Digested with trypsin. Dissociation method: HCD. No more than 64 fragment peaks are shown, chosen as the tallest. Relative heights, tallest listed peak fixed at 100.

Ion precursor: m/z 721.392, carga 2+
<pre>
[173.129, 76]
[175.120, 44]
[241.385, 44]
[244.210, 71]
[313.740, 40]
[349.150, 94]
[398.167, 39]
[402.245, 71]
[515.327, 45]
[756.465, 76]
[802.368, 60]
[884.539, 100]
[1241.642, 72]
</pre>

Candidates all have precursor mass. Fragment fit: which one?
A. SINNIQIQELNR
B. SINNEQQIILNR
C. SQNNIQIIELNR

Option B: SINNEQQIILNR. The counts of b and y ions that match are 3 for A, 6 for B and 2 for C.

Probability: 0.99
Annotation: 173.129 = a2+; 175.120 = y1+; 402.245 = y3+; 515.327 = y4+; 756.465 = y6+; 884.539 = y7+; 1241.642 = y10+